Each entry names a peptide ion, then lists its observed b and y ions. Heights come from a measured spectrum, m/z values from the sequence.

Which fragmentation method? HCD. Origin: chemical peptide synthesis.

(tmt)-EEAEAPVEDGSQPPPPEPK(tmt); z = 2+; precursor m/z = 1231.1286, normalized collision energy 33
359.2128 6 b1+
376.2757 3 y1+
473.3285 89 y2+
488.2554 13 b2+
559.2925 11 b3+
602.3711 3 y3+
688.3351 39 b4+
699.4238 18 y4+
759.3722 64 b5+
796.4766 61 y5+
856.4250 3 b6+
893.5294 45 y6+
955.4934 12 b7+
990.5822 100 y7+
1084.5360 8 b8+
1118.6407 1 y8+
1199.5630 18 b9+
1256.5844 2 b10+
1262.6942 7 y10+
1343.6165 5 b11+
1377.7212 1 y11+
1471.6750 25 b12+
1568.7278 2 b13+
1702.8849 1 y14+

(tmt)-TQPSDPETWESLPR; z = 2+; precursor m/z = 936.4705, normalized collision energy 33
175.1190 5 y1+
272.1717 18 y2+
331.2179 41 b1+
385.2558 4 y3+
459.2765 66 b2+
472.2878 26 y4+
601.3304 3 y5+
643.3613 4 b4+
758.3882 100 b5+
787.4097 3 y6+
888.4574 11 y7+
984.4836 5 b7+
1085.5312 7 b8+
1114.5527 78 y9+
1229.5797 1 y10+
1400.6532 1 b10+
1413.6644 12 y12+

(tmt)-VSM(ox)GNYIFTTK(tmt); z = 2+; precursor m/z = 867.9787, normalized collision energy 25
329.2386 100 b1+
376.2757 48 y1+
416.2707 25 b2+
477.3234 37 y2+
563.3060 18 b3+
578.3711 44 y3+
620.3275 5 b4+
725.4395 67 y4+
734.3704 17 b5+
838.5236 34 y5+
897.4338 19 b6+
1001.5869 16 y6+
1010.5178 30 b7+
1115.6299 4 y7+
1157.5863 14 b8+
1172.6512 16 y8+
1258.6339 5 b9+
1359.6816 5 b10+
1406.7188 19 y10+

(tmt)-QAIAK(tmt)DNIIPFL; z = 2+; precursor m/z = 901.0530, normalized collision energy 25
358.2288 1 b1+
376.2231 14 y3+
489.3072 2 y4+
542.3500 1 b3+
543.3396 6 b6++
600.3611 1 b7++
656.9031 14 b8++
713.4451 100 b9++
761.9715 2 b10++
835.5057 7 b11++
1312.7990 1 b8+
1425.8829 5 b9+

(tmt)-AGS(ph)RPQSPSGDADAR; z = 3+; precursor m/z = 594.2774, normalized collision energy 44
175.1190 22 y1+
246.1561 100 y2+
301.2073 5 b1+
358.2288 3 b2+
361.1830 2 y3+
394.6803 1 y8++
432.2201 12 y4+
604.2686 3 y6+
691.3005 5 y7+
788.3533 9 y8+
875.3854 4 y9+
1100.4967 5 y11+

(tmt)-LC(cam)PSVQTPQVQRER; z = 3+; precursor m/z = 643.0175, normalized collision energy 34
175.1190 100 y1+
343.2543 67 b1+
456.7541 100 y7++
503.2849 100 b2+
687.3697 67 b4+
712.8839 67 y12++
786.4381 67 b5+
792.8992 67 y13++
876.9669 67 b13++
912.5010 33 y7+
914.4967 33 b6+

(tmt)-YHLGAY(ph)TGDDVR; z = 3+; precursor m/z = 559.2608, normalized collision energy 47
175.1190 47 y1+
265.6499 17 b2++
274.1874 100 y2+
322.1919 4 b3++
350.7026 22 b4++
386.2212 3 b5++
389.2143 10 y3+
393.2336 76 b1+
504.2412 2 y4+
507.7360 2 b6++
530.2924 70 b2+
561.2627 8 y5+
643.3765 3 b3+
662.3104 9 y6+
700.3979 5 b4+
905.3400 3 y7+

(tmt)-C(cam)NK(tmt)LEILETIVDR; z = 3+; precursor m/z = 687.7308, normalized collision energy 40
175.1190 100 y1+
290.1459 6 y2+
389.2143 6 y3+
390.2009 13 b1+
431.2545 21 b3++
487.7965 19 b4++
502.2984 7 y4+
504.2438 7 b2+
552.3178 91 b5++
603.3461 25 y5+
608.8599 47 b6++
665.4019 33 b7++
729.9232 48 b8++
732.3887 11 y6+
779.4743 3 y11++
780.4470 21 b9++
836.4958 6 y12++
836.9890 6 b10++
845.4727 19 y7+
861.5017 3 b3+
886.5233 12 b11++
944.0367 11 b12++
958.5568 17 y8+
1087.5994 11 y9+
1103.6283 4 b5+
1200.6835 10 y10+

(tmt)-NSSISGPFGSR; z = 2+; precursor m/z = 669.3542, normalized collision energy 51
175.1190 65 y1+
262.1510 10 y2+
319.1725 11 y3+
344.2131 46 b1+
431.2452 50 b2+
466.2408 4 y4+
518.2772 100 b3+
563.2936 7 y5+
620.3151 9 y6+
631.3613 24 b4+
707.3471 8 y7+
718.3933 28 b5+
775.4147 26 b6+
820.4312 3 y8+
907.4632 3 y9+
994.4952 2 y10+

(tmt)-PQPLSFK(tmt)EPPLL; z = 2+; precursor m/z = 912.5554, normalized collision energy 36
245.1860 5 y2+
327.2230 3 b1+
342.2387 27 y3+
439.2915 100 y4+
455.2816 82 b2+
552.3343 4 b3+
628.8920 24 b7++
665.4184 14 b4+
685.4183 3 y10++
693.4133 64 b8++
741.9397 23 b9++
752.4504 11 b5+
790.4661 3 b10++
847.0081 7 b11++
899.5188 8 b6+
925.5920 4 y6+
1072.6604 3 y7+
1159.6924 3 y8+
1256.7767 6 b7+
1369.8292 8 y10+
1385.8193 11 b8+

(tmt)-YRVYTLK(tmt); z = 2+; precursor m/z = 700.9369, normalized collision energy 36
376.2757 100 y1+
393.2336 14 b1+
489.3598 20 y2+
504.8238 18 y6++
549.3347 44 b2+
590.4075 29 y3+
648.4031 11 b3+
753.4708 43 y4+
811.4664 10 b4+
852.5392 54 y5+
912.5141 10 b5+
1025.5981 34 b6+

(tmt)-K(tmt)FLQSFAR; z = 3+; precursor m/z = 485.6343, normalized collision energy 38
175.1190 100 y1+
246.1561 7 y2+
294.2177 32 b1++
367.7519 43 b2++
393.2245 6 y3+
424.2939 43 b3++
480.2565 18 y4+
488.3232 69 b4++
531.8392 75 b5++
587.4281 3 b1+
605.3734 18 b6++
608.3151 18 y5+
640.8920 15 b7++
721.3992 11 y6+
734.4965 2 b2+
847.5806 2 b3+
868.4676 15 y7+
975.6392 1 b4+
1062.6711 1 b5+

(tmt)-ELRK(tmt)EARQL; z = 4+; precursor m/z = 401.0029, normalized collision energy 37
132.1019 12 y1+
260.1605 2 y2+
314.7026 11 b3++
329.2235 10 b4+++
359.2128 100 b1+
372.2377 48 b5+++
377.2383 74 y7+++
395.9167 27 b6+++
414.9330 46 y8+++
416.2616 6 y3+
447.9504 25 b7+++
472.2969 21 b2+
487.2987 55 y4+
490.6366 2 b8+++
557.8528 4 b5++
593.3714 9 b6++
616.3413 13 y5+
628.3979 3 b3+

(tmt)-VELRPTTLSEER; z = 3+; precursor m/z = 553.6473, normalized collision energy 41
175.1190 100 y1+
304.1616 99 y2+
329.2386 36 b1+
364.2368 30 b4++
433.2041 4 y3+
458.2812 94 b2+
463.2870 3 b6++
466.7378 5 y8++
513.8109 13 b7++
520.2361 28 y4+
544.7884 3 y9++
570.3529 18 b8++
571.3653 29 b3+
601.3304 40 y10++
613.8690 23 b9++
633.3203 21 y5+
665.8517 8 y11++
678.3903 29 b10++
727.4664 2 b4+
734.3679 33 y6+
742.9116 20 b11++
835.4156 21 y7+
932.4683 78 y8+
1026.6145 1 b7+
1201.6536 2 y10+
1330.6962 2 y11+